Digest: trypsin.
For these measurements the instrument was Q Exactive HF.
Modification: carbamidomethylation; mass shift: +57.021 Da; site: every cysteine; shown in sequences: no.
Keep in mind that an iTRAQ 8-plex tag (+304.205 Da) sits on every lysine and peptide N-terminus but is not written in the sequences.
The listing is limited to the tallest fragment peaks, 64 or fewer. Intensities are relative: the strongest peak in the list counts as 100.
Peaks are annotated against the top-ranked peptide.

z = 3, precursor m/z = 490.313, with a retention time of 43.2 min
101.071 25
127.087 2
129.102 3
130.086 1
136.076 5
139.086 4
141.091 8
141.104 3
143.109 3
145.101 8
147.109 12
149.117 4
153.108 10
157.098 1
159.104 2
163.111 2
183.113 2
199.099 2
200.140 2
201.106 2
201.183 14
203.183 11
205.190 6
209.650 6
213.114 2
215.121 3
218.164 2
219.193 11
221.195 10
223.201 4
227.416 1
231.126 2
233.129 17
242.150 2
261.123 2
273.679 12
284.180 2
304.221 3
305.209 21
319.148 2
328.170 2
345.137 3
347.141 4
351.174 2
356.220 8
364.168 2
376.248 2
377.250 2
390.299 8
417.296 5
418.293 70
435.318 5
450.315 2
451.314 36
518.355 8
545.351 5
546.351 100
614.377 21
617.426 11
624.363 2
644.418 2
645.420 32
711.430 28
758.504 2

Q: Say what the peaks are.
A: 451.314 (y1) | 614.377 (y2) | 711.430 (y3) | 356.220 (y3++) | 418.293 (b1) | 546.351 (b2) | 645.420 (b3) | 758.504 (b4) | 390.299 (a1) | 518.355 (a2) | 617.426 (a3) | 233.129 (int. PY-CO) | 261.123 (int. PY) | 101.071 (Imm-Q) | 136.076 (Imm-Y) | 305.209 (whole tag)

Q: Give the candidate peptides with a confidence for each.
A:
  IQVLPYK, 0.99

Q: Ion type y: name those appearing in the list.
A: y1, y2 and y3.

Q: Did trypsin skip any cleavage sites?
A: No, none.

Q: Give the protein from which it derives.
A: Xaa-Pro aminopeptidase 1 (XPNPEP1, A0A452EHD0), residues 306 to 312; the same sequence is also encoded elsewhere (other genes: 2).